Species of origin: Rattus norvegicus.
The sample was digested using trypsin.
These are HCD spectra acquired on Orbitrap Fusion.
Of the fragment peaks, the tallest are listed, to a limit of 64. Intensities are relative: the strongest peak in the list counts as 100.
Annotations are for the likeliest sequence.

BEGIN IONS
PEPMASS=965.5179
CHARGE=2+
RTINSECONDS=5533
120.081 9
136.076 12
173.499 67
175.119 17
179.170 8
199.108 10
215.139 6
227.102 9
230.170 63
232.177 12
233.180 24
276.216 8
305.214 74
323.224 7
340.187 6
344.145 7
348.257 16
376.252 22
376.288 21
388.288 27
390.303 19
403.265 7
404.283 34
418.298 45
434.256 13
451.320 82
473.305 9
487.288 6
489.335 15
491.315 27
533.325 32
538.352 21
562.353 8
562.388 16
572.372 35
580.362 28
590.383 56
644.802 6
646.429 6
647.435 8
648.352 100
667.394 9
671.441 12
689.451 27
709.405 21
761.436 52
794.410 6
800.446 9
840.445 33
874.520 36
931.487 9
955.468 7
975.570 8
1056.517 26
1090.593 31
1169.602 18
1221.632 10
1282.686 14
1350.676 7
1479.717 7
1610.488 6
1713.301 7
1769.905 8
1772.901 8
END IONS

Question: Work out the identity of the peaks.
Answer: int LT 215.139 | cleaved tag 305.214 | int DDI 344.145 | a1 390.303 | b1 418.298 | y1 451.320 | b2 533.325 | y2-H2O 562.353 | y2 580.362 | b3 648.352 | y3 709.405 | b4 761.436 | y4 840.445 | b5 874.520 | y5 955.468 | b6 975.570 | y6 1056.517 | b7 1090.593 | y7 1169.602 | b8 1221.632 | y8 1282.686 | b9 1350.676 | b10 1479.717

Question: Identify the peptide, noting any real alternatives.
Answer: (+304.21)-LDDILTDMEEK(+304.21) (confident)

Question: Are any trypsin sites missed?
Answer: The peptide contains none.

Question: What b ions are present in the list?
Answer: b1, b2, b3, b4, b5, b6, b7, b8, b9 and b10.